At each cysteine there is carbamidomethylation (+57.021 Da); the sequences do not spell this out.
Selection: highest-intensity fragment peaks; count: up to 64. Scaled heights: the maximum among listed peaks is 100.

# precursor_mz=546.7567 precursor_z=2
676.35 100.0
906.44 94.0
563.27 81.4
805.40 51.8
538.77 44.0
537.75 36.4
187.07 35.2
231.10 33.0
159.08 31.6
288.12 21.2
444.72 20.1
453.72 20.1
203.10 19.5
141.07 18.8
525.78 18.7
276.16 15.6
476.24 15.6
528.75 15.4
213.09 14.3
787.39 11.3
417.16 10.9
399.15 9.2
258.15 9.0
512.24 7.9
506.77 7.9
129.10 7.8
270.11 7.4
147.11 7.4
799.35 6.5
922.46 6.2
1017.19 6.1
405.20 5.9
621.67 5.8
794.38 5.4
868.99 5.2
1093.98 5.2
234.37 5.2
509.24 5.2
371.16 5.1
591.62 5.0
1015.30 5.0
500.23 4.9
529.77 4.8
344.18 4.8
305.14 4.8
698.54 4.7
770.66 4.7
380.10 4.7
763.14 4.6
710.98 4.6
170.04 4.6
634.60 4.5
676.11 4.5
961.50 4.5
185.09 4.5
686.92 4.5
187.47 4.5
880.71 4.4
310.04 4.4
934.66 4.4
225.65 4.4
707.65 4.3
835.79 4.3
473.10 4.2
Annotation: y1-H2O (129.10) | y1 (147.11) | a2 (159.08) | b2 (187.07) | internal ET-CO (203.10) | internal ET-H2O (213.09) | internal ET (231.10) | y2-H2O (258.15) | b3-H2O (270.11) | y2 (276.16) | b3 (288.12) | internal TEL (344.18) | b4-H2O (399.15) | y3 (405.20) | b4 (417.16) | y8-H2O²⁺ (444.72) | y8²⁺ (453.72) | y4 (476.24) | y9-H2O²⁺ (509.24) | b5-H2O (512.24) | precursor-H2O²⁺ (537.75) | y5 (563.27) | y6 (676.35) | y7-H2O (787.39) | b8-H2O (799.35) | y7 (805.40) | y8 (906.44)
Likeliest peptide: GETELSAEEK
Probability correct: 0.99
Also possible: -
Chemical formula: C44H73N11O21 | Monoisotopic mass: 1091.4982 Da | Backbone bonds with an ion: 8 of 9 | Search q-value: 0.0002 | Source protein: DNA-directed RNA polymerase subunit beta (rpoB, Q3ZX01) | Protein positions: 819-828 | Taxon: Dehalococcoides mccartyi | Measured neutral mass: 1091.499 Da

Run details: Source species: Dehalococcoides mccartyi CBDB1. Conditions of this sample: strain: CBDB1; material: cells; medium: carbonate-buffered synthetic medium with acetate, hydrogen and 1,2,3-trichlorobenzene. Digestion of the proteins employed trypsin.